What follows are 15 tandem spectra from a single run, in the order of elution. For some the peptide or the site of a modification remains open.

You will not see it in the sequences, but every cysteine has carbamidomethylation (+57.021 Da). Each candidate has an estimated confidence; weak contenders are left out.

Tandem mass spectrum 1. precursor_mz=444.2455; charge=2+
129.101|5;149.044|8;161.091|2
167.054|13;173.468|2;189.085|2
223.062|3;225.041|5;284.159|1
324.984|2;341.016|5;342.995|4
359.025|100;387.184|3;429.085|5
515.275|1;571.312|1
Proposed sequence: KEEEKPK
Confidence in the match: weak
Observed mass: 886.476 Da
Fragment ions: y1-H2O at 129.101; b3 at 387.184

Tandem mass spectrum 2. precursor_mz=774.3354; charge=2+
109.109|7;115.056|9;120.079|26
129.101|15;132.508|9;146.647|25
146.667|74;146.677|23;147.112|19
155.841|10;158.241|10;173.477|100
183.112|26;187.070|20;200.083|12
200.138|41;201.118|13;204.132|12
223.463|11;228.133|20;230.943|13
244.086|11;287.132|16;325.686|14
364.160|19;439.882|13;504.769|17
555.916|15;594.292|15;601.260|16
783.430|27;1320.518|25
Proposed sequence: QVFNEYQQM[+15.9949]CGK
Confidence in the match: strong
Observed mass: 1546.656 Da
Residues whose order the peaks leave open: Q1-V2, F3-M9
Fragment ions: immonium F at 120.079; y1-H2O at 129.101; y1 at 147.112; a2 at 200.138; y2 at 204.132; b2 at 228.133; y3 at 364.160; b5-NH3 at 601.260; y10 at 1320.518

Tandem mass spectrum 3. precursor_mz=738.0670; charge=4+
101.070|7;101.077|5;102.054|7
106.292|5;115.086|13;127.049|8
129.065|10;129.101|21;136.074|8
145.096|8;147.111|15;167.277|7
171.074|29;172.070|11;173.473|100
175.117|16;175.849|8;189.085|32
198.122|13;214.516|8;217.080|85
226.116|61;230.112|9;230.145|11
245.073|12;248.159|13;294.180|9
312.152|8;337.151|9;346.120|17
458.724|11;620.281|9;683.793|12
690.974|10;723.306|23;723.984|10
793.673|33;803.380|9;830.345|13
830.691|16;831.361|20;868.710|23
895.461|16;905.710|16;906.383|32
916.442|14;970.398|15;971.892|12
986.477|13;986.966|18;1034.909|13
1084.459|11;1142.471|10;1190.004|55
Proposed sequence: TDEPQPDVKEEAEDEEDKEEETETK
Confidence in the match: strong
Observed mass: 2948.239 Da
Residues whose order the peaks leave open: T1-D2, P4-Q5, P6-K9, E10-D14, E15-E23
Fragment ions: immonium Q at 101.070; immonium E at 102.054; y1-H2O at 129.101; y1 at 147.111; a2 at 189.085; b2 at 217.080; y2-H2O at 230.145; y2 at 248.159; int PDV at 312.152; b3 at 346.120; y11^2 at 683.793; y20^3 at 793.673; y22^3 at 868.710; y16^2 at 970.398; y20^2 at 1190.004

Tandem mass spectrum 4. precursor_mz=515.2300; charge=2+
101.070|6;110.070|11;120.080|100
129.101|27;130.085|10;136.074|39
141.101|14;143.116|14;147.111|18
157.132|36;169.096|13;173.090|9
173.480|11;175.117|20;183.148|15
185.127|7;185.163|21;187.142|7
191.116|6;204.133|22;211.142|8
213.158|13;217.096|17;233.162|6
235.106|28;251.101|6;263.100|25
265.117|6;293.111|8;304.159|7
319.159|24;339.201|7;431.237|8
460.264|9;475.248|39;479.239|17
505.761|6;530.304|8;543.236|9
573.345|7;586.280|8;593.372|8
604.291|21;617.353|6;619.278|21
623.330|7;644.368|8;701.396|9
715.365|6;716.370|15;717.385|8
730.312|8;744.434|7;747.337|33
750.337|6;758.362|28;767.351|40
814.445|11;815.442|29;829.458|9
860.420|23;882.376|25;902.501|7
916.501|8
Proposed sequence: FDYEGVDGK
Confidence in the match: very strong
Observed mass: 1028.445 Da
Residues whose order the peaks leave open: G5-V6
Fragment ions: immonium F at 120.080; y1-H2O at 129.101; y1-NH3 at 130.085; immonium Y at 136.074; y1 at 147.111; y2 at 204.133; a2 at 235.106; b2 at 263.100; y3 at 319.159; y5 at 475.248; y6-H2O at 586.280; y6 at 604.291; y7 at 767.351; y8 at 882.376

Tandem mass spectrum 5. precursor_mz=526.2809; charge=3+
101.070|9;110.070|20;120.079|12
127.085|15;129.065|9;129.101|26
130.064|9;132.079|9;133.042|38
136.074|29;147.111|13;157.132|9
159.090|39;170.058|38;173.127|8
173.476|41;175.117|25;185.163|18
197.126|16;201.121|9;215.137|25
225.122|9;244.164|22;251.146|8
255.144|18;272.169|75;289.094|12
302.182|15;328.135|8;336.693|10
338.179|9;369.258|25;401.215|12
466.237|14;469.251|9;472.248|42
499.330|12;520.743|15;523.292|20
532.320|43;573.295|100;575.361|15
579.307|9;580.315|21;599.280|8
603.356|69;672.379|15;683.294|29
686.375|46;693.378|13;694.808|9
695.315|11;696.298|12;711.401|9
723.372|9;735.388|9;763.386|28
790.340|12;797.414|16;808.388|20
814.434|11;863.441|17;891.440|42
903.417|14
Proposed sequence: RVLYACQLTAEPR
Confidence in the match: very strong
Observed mass: 1575.821 Da
Residues whose order the peaks leave open: R1-L3
Fragment ions: immonium Q at 101.070; b2-NH3^2 at 120.079; immonium C(cam) at 133.042; immonium Y at 136.074; y1 at 175.117; int LT-H2O at 197.126; int LT at 215.137; y2-NH3 at 255.144; y2 at 272.169; int CQ at 289.094; b5^2 at 302.182; b3 at 369.258; y3 at 401.215; y4 at 472.248; b4 at 532.320; y5 at 573.295; a5 at 575.361; b5 at 603.356; y6 at 686.375; a6 at 735.388; b6 at 763.386; y7-NH3 at 797.414; y7 at 814.434; b7 at 891.440

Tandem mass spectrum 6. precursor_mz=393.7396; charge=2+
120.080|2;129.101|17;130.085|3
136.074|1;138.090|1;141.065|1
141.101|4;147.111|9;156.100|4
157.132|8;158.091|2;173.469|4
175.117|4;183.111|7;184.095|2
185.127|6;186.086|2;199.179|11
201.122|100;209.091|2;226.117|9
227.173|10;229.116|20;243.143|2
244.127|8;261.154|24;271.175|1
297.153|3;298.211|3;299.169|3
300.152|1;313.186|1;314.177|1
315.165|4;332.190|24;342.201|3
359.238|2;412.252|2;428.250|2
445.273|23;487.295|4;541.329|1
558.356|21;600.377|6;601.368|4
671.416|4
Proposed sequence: DLLLANK
Confidence in the match: very strong
Observed mass: 785.465 Da
Residues whose order the peaks leave open: D1-L2
Fragment ions: y1-H2O at 129.101; y1-NH3 at 130.085; y1 at 147.111; int LA-CO at 157.132; int AN-CO at 158.091; int LA at 185.127; int AN at 186.086; int LL-CO at 199.179; a2 at 201.122; int LL at 227.173; b2 at 229.116; y2-H2O at 243.143; y2-NH3 at 244.127; y2 at 261.154; int LLA at 298.211; int LAN at 299.169; y3-H2O at 314.177; y3-NH3 at 315.165; y3 at 332.190; b3 at 342.201; int LLAN at 412.252; y4-NH3 at 428.250; y4 at 445.273; y5-NH3 at 541.329; y5 at 558.356

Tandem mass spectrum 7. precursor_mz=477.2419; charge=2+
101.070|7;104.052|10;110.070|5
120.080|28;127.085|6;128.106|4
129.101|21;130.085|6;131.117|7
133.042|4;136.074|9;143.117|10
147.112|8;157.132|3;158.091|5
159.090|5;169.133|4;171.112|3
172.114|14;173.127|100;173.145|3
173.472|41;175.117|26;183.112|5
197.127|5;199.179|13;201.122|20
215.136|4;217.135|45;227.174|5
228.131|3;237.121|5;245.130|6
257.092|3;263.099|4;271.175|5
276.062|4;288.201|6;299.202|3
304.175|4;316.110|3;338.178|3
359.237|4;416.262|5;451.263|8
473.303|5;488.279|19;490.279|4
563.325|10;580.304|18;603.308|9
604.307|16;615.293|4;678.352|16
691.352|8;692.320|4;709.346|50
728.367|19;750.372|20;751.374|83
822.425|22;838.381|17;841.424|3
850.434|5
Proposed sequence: MLEEYIR
Confidence in the match: very strong
Observed mass: 952.469 Da
Residues whose order the peaks leave open: none
Fragment ions: immonium M at 104.052; immonium Y at 136.074; y1-NH3 at 158.091; y1 at 175.117; a2 at 217.135; b2 at 245.130; y2-NH3 at 271.175; y2 at 288.201; y3 at 451.263; y4 at 580.304; y5-NH3 at 692.320; y5 at 709.346; y6 at 822.425
Probably mixed in: TVFDEAIR [z=2] - b2 at 201.122; y3 at 359.237; y4 at 488.279; y5 at 603.308; y6 at 750.372

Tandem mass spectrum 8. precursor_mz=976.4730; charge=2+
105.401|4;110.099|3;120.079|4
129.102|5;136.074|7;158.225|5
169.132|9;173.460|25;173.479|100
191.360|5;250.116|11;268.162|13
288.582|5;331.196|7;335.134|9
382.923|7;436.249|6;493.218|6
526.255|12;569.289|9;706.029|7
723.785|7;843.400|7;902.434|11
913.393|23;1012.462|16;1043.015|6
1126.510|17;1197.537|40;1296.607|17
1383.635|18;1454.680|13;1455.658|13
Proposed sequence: VSDPVASVANVSNADYSTR
Confidence in the match: strong
Observed mass: 1950.931 Da
Residues whose order the peaks leave open: V1-V5, S12-D15, Y16-R19
Fragment ions: immonium Y at 136.074; int PVA at 268.162; y4 at 526.255; b6 at 569.289; y8 at 913.393; y9 at 1012.462; y10 at 1126.510; y11 at 1197.537; y12 at 1296.607; y13 at 1383.635; y14 at 1454.680

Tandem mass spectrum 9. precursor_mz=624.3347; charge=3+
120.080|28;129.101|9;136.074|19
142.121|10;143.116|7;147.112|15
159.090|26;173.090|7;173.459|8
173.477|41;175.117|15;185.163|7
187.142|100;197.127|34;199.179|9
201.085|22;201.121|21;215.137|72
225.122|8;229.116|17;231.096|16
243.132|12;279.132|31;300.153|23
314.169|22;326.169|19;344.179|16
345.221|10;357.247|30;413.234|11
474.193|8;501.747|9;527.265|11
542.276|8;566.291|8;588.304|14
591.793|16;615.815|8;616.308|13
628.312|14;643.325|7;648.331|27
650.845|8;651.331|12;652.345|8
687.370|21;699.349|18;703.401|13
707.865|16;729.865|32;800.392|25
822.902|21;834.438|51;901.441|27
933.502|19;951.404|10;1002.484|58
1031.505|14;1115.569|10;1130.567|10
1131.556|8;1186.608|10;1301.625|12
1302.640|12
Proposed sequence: ITEIIDAITTTATSHQR
Confidence in the match: very strong
Observed mass: 1869.982 Da
Residues whose order the peaks leave open: I1-T2, S14-Q16
Fragment ions: y1 at 175.117; a2 at 187.142; b2-H2O at 197.127; b2 at 215.137; int IDA at 300.153; b3-H2O at 326.169; b3 at 344.179; int IIDA at 413.234; y9^2 at 501.747; y4 at 527.265; y5 at 628.312; y6 at 699.349; y13^2 at 707.865; y7 at 800.392; y8 at 901.441; y9 at 1002.484; y10 at 1115.569; y11 at 1186.608; y12 at 1301.625; y12 13C at 1302.640

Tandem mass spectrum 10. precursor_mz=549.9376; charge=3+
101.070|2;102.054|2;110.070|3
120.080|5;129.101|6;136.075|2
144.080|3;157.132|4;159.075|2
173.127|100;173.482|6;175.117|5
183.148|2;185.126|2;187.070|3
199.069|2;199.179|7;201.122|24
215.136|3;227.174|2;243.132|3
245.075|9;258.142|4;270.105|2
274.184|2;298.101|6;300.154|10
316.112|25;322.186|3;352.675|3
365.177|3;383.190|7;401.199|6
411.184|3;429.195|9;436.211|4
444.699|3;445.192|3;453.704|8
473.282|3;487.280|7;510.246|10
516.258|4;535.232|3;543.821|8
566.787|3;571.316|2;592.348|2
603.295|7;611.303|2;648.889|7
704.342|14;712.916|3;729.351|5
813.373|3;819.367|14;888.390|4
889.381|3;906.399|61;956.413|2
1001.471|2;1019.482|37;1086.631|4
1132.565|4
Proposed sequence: SLEDAIISDTSGHFR
Confidence in the match: very strong
Observed mass: 1646.791 Da
Residues whose order the peaks leave open: S1-L2, E3-D4, S11-H13
Fragment ions: immonium E at 102.054; immonium H at 110.070; immonium F at 120.080; int AI-CO at 157.132; int DA-CO at 159.075; a2 at 173.127; y1 at 175.117; int AI at 185.126; int DA at 187.070; int II-CO at 199.179; b2 at 201.122; int LE-CO at 215.136; int II at 227.174; int LE at 243.132; int ED at 245.075; int EDA-H2O at 298.101; int DAI at 300.154; int EDA at 316.112; y2 at 322.186; y6^2 at 352.675; int LEDA at 429.195; y8-H2O^2 at 444.699; b4 at 445.192; y8^2 at 453.704; y9^2 at 510.246; y10^2 at 566.787; y5 at 603.295; b6-H2O at 611.303; y6 at 704.342; y7 at 819.367; y8-H2O at 888.390; y8-NH3 at 889.381; y8 at 906.399; y9-H2O at 1001.471; y9 at 1019.482; y10 at 1132.565

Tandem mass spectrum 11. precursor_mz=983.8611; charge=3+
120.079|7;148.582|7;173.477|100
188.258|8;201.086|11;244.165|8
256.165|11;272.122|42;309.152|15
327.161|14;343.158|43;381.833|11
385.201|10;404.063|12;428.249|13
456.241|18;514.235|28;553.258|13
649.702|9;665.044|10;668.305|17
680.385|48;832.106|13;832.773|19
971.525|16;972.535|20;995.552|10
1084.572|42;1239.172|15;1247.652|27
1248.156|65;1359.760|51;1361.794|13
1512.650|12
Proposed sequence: AEAALPTQPEPLAETAPPAVHVNVGALSAK
Confidence in the match: strong
Observed mass: 2948.561 Da
Residues whose order the peaks leave open: A1-E2, P6-Q8, P9-E10, P11-A16, P17-V20, H21-K30
Fragment ions: b2 at 201.086; int AAL at 256.165; b3 at 272.122; int PTQ-H2O at 309.152; int PTQ at 327.161; b4 at 343.158; a5 at 428.249; b5 at 456.241; int PTQPE at 553.258; y14^2 at 680.385; y20^2 at 971.525; y10 at 995.552; y22^2 at 1084.572; y25^2 at 1247.652; y25^2 13C at 1248.156; y14 at 1359.760

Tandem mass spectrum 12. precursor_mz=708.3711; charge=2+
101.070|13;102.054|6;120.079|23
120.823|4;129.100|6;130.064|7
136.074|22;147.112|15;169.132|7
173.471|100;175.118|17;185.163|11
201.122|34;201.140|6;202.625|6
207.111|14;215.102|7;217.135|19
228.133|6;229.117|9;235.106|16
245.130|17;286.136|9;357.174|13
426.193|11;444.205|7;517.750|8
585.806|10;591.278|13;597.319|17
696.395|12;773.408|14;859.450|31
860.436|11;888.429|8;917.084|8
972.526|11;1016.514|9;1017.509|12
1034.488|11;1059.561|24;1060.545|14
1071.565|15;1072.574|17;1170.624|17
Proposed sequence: DLQSLYVSSYIK
Confidence in the match: strong
Observed mass: 1414.728 Da
Residues whose order the peaks leave open: D1-L2, S8-I11
Fragment ions: immonium Q at 101.070; y1-H2O at 129.100; immonium Y at 136.074; y1 at 147.112; a2 at 201.122; b2 at 229.117; b3 at 357.174; b4-H2O at 426.193; b4 at 444.205; y10-NH3^2 at 585.806; y5 at 597.319; y6 at 696.395; y7 at 859.450; b8-H2O at 888.429; y8 at 972.526; y9 at 1059.561

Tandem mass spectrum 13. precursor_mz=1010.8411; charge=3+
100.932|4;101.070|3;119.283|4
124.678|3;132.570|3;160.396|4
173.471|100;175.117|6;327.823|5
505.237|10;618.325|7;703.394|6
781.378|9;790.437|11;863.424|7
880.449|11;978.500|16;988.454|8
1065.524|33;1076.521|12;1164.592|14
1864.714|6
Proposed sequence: QYNVIYVPVAGGASSMTQVSGMSTNTVLR
Confidence in the match: strong
Observed mass: 3029.501 Da
Residues whose order the peaks leave open: Q1-V4, P8-Q18, G21-M22, T24-L28
Fragment ions: a1 at 101.070; y1 at 175.117; b4 at 505.237; b5 at 618.325; y6 at 703.394; b6 at 781.378; y7 at 790.437; b7-NH3 at 863.424; b7 at 880.449; y9 at 978.500; y10 at 1065.524; y11 at 1164.592

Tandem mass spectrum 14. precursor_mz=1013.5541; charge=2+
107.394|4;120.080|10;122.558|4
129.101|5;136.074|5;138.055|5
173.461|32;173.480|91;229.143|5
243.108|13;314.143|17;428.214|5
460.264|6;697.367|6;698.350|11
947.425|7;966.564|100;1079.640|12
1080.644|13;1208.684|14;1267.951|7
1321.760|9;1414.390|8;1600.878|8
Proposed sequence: NQALDYLEIPPALTAAGIR
Confidence in the match: strong
Observed mass: 2025.094 Da
Residues whose order the peaks leave open: N1-Q2, L4-Y6, P10-R19
Fragment ions: immonium Y at 136.074; b2 at 243.108; b3 at 314.143; b8 at 947.425; y10 at 966.564; y11 at 1079.640; y11 13C at 1080.644; y12 at 1208.684; y13 at 1321.760

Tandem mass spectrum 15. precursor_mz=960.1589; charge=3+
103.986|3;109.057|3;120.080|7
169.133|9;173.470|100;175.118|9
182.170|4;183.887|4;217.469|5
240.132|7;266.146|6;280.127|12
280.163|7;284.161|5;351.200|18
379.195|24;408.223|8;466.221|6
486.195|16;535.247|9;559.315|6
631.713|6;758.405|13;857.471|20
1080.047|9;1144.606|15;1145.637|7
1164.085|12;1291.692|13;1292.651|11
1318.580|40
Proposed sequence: [-17.0265]-QAPVSSPAPAAPGDSSALFSSIVAQGDLVR
Confidence in the match: strong
Observed mass: 2877.455 Da
Residues whose order the peaks leave open: Q1-P3, S6-L18, S20-I22, A24-Q25, G26-V29
Fragment ions: immonium F at 120.080; y1 at 175.118; int APA at 240.132; int PAP at 266.146; b3 at 280.127; y5^2 at 280.163; a4 at 351.200; b4 at 379.195; int PAPAA at 408.223; b5 at 466.221; b6-H2O at 535.247; y5 at 559.315; y7 at 758.405; y8 at 857.471; y11 at 1144.606; y12 at 1291.692

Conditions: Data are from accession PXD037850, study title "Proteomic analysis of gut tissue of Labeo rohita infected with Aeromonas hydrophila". Taxon: Labeo rohita. Conditions of this sample: material: intestine tissue; treatment: vehicle (PBS injection); time: 48 hours post infection. Proteins were cut into peptides with trypsin. MS/MS on Orbitrap Fusion, fragmentation by HCD.